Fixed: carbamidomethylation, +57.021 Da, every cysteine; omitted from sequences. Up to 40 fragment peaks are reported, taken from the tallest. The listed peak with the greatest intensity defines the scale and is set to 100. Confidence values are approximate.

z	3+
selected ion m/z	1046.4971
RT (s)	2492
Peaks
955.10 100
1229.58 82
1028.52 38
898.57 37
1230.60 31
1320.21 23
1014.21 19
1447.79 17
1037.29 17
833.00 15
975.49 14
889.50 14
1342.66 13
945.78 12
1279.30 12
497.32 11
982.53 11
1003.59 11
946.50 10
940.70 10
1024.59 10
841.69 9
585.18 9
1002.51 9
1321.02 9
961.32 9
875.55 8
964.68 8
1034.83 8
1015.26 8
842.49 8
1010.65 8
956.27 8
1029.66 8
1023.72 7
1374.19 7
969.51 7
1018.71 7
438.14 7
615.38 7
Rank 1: EAADGHPAMSSHFTQDLLPEQGIQDAFPK, probable
Modifications: none
Elemental formula: C137H205N37O46S
Intensity explained: 51%
Bond coverage: 6 of 28
Precursor neutral mass: 3136.469 Da
Annotation:
b18++	955.10
y11	1229.58
b17++	898.57
b27++	1447.79
b16-H2O++	833.00
b17-H2O++	889.50
y12	1342.66
y23++	1279.30
y9 or b19++	1003.59
b16++ or y15-NH3++	841.69
y8	875.55
b26++	1374.19
y8++	438.14
y11++	615.38

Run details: The sample: run type: standard; material: synthetic tryptic peptide pool. Instrument used: Orbitrap Fusion ETD. Fragmentation used: CID. The fragment scans are low resolution (about ±0.5 m/z). These are synthetic peptides, not a digest.